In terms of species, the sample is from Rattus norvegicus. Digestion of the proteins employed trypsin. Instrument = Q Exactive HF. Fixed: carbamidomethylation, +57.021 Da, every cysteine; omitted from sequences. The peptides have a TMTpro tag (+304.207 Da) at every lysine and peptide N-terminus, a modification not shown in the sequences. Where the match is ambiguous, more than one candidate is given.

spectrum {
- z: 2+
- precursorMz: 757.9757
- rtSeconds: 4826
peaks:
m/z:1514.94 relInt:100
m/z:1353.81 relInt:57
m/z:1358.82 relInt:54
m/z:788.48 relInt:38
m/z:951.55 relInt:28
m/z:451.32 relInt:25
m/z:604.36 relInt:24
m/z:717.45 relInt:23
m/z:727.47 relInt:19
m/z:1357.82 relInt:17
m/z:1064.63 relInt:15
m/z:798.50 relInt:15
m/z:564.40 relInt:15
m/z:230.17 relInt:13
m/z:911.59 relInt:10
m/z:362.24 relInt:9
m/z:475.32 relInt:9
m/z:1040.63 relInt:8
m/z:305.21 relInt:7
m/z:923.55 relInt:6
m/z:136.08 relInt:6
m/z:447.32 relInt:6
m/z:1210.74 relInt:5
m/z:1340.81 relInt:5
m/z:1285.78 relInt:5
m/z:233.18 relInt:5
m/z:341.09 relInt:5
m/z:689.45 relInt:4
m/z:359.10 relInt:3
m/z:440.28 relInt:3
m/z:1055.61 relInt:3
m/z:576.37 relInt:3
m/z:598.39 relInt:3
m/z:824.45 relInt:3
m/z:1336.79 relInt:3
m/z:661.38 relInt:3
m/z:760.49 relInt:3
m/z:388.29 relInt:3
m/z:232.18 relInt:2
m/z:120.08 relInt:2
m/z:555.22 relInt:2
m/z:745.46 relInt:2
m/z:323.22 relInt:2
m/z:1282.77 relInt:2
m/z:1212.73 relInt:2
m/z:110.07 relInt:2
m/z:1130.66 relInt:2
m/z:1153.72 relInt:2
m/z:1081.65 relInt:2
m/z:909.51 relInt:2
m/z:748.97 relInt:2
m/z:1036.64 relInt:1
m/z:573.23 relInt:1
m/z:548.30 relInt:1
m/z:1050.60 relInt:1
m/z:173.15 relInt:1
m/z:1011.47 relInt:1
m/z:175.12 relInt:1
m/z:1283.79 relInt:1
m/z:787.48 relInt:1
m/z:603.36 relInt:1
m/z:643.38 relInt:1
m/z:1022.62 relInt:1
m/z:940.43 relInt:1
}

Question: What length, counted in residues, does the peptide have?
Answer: A total of 8 residues.

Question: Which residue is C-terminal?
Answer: Lysine (K).

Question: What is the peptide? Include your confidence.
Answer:
* GIELAYLK: 0.99

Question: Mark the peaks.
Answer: imm(Y) = 136.08 | whole tag = 305.21 | b1 = 362.24 | a2 = 447.32 | y1 = 451.32 | b2 = 475.32 | y2 = 564.40 | a3 = 576.37 | b3 = 604.36 | a4 = 689.45 | b4 = 717.45 | y3 = 727.47 | precursor-H2O^2 = 748.97 | a5 = 760.49 | b5 = 788.48 | y4 = 798.50 | y5 = 911.59 | a6 = 923.55 | b6 = 951.55 | y6-H2O = 1022.62 | a7 = 1036.64 | y6 = 1040.63 | b7 = 1064.63 | y7 = 1153.72 | precursor = 1514.94

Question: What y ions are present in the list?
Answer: y1, y2, y3, y4, y5, y6 and y7.

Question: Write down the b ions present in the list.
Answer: b1, b2, b3, b4, b5, b6 and b7.